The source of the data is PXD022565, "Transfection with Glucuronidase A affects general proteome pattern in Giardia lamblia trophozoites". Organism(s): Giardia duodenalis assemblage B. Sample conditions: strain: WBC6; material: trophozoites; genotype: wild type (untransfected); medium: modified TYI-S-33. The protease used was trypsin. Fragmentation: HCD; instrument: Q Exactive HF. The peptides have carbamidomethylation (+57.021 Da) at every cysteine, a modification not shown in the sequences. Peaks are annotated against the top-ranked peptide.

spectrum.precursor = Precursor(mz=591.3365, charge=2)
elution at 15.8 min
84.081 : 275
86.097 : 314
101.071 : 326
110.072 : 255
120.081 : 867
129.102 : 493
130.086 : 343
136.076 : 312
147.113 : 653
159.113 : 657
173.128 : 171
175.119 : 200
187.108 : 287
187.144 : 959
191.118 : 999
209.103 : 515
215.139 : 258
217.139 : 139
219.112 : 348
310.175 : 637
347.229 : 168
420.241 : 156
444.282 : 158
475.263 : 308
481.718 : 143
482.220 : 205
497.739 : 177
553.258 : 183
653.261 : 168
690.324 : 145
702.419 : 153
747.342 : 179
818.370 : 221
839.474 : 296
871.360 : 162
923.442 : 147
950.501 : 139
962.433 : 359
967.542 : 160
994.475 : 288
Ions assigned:
ion	m/z
y1	147.113
y3	347.229
y6	702.419
y7	839.474
y7++	420.241
y8	967.542
b2	215.139
y1-H2O	129.102
y1-NH3	130.086
y8-NH3	950.501
y8-H2O++	475.263
a2	187.144
imm K-NH3	84.081
imm L/I	86.097
imm Q	101.071
imm H	110.072
Leading candidate: TIQHQQVSIK
Est. probability: 99%
Next best: none found
Modifications: none; Chemical formula: C51H88N16O16; Explained intensity: 41%; Bond coverage: 5 of 9; From protein: Threonine dehydratase lateral transfer candidate (QR46_0980, A0A132NZ77); Residues: 410-419; Organism: Giardia duodenalis; Stretches of unproven order: T1-I2, Q5-V7, S8-I9
Likely co-fragmented peptide: AFGSAGHAGDYK (2+, m/z 590.77): b2 219.112, y2 310.175, y5 553.258, y6 690.324, y7 747.342, y10 962.433